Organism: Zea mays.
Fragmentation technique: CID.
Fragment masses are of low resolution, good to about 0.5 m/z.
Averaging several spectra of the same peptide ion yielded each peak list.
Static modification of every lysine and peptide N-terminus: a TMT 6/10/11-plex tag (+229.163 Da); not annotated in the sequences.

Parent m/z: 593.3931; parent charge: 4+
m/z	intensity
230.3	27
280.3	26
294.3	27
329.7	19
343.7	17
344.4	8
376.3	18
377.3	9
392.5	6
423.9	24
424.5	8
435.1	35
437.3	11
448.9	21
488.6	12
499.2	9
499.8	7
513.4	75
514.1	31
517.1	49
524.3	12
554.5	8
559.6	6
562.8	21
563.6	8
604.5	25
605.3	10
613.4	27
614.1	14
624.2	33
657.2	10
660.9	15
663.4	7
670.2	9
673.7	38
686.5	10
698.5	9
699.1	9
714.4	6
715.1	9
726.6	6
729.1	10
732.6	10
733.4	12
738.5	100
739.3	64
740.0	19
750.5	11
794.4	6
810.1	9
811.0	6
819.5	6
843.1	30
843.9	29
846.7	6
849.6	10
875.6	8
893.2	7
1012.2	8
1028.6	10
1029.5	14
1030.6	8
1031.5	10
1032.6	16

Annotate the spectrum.
b(1) 2+ at 294.3, b(2) 2+ at 343.7, y(1) at 376.3, b(3) 2+ at 392.5, y(3) 2+ at 423.9, b(4) 2+ at 448.9, y(4) 2+ at 488.6, b(5) 2+ at 513.4, y(5) 2+ at 517.1, a(1) at 559.6, b(6) 2+ at 562.8, b(7)-H2O 2+ at 604.5, b(7) 2+ at 613.4, y(7) 2+ at 624.2, b(8) 2+ at 670.2, y(8) 2+ at 673.7, b(2) at 686.5, b(9) 2+ at 698.5, y(2) at 733.4, y(10) 2+ at 794.4, b(11) 2+ at 819.5, y(11) 2+ at 843.1, y(3) at 846.7, y(5) at 1032.6

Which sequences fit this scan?
KVPIEVTIGELKK (99%)

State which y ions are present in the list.
y1, y2, y3, y4, y5, y7, y8, y10 and y11.